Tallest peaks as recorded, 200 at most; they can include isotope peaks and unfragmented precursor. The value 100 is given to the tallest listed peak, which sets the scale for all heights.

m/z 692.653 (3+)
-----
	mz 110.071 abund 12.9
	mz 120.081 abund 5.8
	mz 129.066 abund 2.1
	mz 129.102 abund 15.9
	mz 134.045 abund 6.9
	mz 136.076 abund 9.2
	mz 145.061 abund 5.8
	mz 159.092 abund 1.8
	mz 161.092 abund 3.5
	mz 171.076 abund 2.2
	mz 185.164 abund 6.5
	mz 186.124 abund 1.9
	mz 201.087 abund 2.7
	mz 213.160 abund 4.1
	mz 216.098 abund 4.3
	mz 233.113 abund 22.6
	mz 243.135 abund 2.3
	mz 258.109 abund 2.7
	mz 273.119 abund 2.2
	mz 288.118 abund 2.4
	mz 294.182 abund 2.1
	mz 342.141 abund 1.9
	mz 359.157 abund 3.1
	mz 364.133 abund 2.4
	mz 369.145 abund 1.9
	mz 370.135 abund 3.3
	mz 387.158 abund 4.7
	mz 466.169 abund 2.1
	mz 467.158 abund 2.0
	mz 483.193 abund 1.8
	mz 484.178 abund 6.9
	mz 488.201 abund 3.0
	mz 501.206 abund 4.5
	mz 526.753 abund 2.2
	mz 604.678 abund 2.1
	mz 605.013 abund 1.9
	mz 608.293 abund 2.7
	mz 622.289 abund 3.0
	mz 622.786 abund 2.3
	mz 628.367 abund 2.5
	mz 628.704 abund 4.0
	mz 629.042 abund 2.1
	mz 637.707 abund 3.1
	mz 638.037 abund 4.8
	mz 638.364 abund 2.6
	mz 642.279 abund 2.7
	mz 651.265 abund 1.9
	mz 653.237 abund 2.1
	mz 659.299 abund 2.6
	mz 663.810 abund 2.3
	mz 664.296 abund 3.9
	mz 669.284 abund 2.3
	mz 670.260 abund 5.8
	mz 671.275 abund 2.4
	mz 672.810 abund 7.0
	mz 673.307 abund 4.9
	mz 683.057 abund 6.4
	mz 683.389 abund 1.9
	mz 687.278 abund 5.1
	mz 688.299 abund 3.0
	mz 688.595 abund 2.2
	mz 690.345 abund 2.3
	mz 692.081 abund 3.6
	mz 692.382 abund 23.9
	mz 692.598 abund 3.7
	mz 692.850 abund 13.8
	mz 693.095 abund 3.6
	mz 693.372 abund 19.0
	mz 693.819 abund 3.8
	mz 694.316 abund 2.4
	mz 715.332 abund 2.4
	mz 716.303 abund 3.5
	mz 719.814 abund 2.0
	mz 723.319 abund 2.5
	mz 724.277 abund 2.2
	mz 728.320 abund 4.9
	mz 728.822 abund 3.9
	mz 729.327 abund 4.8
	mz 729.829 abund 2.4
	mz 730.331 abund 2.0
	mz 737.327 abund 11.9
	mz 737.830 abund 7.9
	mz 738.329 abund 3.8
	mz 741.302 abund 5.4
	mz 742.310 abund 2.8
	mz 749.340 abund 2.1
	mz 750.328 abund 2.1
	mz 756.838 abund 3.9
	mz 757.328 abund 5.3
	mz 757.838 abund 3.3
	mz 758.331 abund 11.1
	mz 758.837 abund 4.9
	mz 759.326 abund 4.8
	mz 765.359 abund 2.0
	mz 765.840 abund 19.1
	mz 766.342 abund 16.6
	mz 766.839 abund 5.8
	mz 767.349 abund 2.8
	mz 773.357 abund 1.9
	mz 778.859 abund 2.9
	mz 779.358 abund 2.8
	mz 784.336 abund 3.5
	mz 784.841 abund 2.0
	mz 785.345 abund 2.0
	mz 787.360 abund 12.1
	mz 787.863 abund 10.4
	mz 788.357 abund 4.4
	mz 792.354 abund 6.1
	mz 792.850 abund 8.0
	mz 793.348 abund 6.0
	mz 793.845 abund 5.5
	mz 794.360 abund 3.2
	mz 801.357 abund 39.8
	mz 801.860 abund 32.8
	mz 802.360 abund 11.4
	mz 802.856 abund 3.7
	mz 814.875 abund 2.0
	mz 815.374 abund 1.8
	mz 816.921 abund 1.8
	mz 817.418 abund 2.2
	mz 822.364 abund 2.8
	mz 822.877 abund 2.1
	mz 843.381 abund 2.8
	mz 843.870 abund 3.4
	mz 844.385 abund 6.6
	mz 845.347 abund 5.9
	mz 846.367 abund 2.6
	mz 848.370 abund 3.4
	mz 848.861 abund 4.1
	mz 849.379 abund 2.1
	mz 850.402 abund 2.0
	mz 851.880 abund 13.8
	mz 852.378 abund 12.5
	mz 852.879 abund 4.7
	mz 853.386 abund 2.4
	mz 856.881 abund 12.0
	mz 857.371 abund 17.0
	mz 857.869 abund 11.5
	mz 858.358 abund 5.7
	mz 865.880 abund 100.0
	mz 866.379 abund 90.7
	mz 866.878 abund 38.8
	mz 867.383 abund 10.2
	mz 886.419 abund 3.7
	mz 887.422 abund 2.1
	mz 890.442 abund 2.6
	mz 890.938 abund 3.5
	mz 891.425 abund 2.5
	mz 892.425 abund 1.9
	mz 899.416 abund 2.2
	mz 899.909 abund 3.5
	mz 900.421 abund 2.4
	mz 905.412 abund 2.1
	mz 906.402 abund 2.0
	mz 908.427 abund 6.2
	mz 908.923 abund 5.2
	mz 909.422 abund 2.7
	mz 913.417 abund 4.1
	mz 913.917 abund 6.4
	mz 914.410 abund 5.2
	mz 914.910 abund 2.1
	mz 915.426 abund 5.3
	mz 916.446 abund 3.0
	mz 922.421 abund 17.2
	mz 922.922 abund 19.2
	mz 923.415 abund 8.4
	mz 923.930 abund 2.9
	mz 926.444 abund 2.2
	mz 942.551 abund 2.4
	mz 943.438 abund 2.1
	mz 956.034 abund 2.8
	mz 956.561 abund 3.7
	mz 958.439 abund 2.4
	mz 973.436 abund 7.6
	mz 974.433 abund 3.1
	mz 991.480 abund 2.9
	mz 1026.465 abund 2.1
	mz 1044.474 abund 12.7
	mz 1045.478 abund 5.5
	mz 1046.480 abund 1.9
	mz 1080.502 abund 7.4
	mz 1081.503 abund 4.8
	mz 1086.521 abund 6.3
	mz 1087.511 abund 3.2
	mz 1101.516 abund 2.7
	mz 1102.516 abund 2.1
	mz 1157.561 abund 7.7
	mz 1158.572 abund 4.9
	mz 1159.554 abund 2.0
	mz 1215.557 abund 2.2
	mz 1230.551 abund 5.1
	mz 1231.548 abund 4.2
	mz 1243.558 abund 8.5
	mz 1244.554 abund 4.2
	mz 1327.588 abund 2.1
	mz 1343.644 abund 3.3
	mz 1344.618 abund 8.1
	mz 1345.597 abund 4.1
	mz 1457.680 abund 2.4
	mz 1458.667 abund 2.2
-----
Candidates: {"SGAGNNWAKGHYTEGAELVD": 0.99}
PTMs: none; Elemental formula: C89H130N26O32; Matched intensity: 60%; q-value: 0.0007; Precursor neutral mass: 2074.937 Da; Residues the ladder does not order: S1-G2
Fragment annotation: 110.071 is imm H, 129.066 is int(GA), 134.045 is y1, 136.076 is imm Y, 145.061 is b2, 159.092 is imm W, 185.164 is int(LV-CO), 186.124 is int(KG), 201.087 is int(AE), 213.160 is int(LV), 216.098 is b3, 233.113 is y2, 243.135 is int(EL), 258.109 is int(EGA), 273.119 is b4, 288.118 is int(TEG), 359.157 is int(TEGA), 370.135 is b5-NH3, 387.158 is b5, 483.193 is b6-H2O, 484.178 is b6-NH3, 501.206 is b6, 622.289 is b12²⁺, 622.786 is b12²⁺+i, 663.810 is b13-H2O²⁺, 664.296 is b13-NH3²⁺, 670.260 is b7-NH3, 672.810 is b13²⁺, 673.307 is b13²⁺+i, 687.278 is b7, 728.320 is b14-H2O²⁺, 728.822 is b14-H2O²⁺+i, 729.327 is b14-H2O²⁺+2i, 729.829 is b14-H2O²⁺+3i, 730.331 is a8, 737.327 is b14²⁺, 737.830 is b14²⁺+i, 738.329 is b14²⁺+2i, 741.302 is b8-NH3, 742.310 is b8-NH3+i, 756.838 is b15-H2O²⁺, 757.328 is b15-NH3²⁺, 758.331 is b8, 765.840 is b15²⁺, 766.342 is b15²⁺+i, 766.839 is b15²⁺+2i, 792.354 is b16-H2O²⁺, 792.850 is b16-NH3²⁺, 793.348 is b16-NH3²⁺+i, 793.845 is b16-NH3²⁺+2i, 801.357 is b16²⁺, 801.860 is b16²⁺+i, 802.360 is b16²⁺+2i, 802.856 is b16²⁺+3i, 856.881 is b17-H2O²⁺, 857.371 is b17-NH3²⁺, 857.869 is b17-NH3²⁺+i, 865.880 is b17²⁺, 866.379 is b17²⁺+i, 866.878 is b17²⁺+2i, 867.383 is b17²⁺+3i, 886.419 is b9, 887.422 is b9+i, 913.417 is b18-H2O²⁺, 913.917 is b18-NH3²⁺, 922.421 is b18²⁺, 922.922 is b18²⁺+i, 943.438 is b10, 1080.502 is b11, 1081.503 is b11+i, 1243.558 is b12, 1244.554 is b12+i, 1327.588 is b13-NH3, 1344.618 is b13

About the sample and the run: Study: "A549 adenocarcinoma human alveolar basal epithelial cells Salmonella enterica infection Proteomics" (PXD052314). Species in the dataset: Escherichia coli and Homo sapiens. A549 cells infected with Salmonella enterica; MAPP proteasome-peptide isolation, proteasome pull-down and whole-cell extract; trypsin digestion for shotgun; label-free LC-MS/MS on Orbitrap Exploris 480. Sample details: strain: A549; material: cells. Enzyme: none (no digestion step). These are HCD spectra acquired on Orbitrap Exploris 480.